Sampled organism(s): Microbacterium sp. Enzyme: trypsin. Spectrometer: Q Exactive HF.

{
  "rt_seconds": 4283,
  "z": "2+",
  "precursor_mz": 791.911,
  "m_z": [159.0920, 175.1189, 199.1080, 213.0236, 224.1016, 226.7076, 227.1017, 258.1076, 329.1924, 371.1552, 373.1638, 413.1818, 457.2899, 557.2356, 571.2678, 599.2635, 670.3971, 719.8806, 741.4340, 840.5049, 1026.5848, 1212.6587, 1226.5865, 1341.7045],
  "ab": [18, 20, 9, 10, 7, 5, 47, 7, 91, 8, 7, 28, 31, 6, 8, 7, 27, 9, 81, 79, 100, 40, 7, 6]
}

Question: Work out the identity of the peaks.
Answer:
175.1189 y_1 +R
329.1924 y_3 +PG
457.2899 y_4 +K
670.3971 y_6 +NV
741.4340 y_7 +A
840.5049 y_8 +V
1026.5848 y_9 +W
1212.6587 y_10 +W
1341.7045 y_11 +E
719.8806 y_12++ +P
371.1552 b_4
557.2356 b_5 +W
224.1016 b_3-H2O
199.1080 internal PE-CO
227.1017 internal PE
373.1638 internal WW
413.1818 internal PEW
599.2635 internal PEWW
159.0920 Imm-W

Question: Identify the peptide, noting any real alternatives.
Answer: GSPEWWVANVKPGR 99%

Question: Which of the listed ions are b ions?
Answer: b4 and b5.

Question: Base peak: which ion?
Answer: The peak at m/z 1026.5848 is y_9: the last 9 residues (WVANVKPGR), charge 1+.

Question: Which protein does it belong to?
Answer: Large ribosomal subunit protein uL16 (rplP, A0A4Y3QIN6, Microbacterium testaceum), residues 88 to 101; the same sequence is also encoded elsewhere (other genes: 1).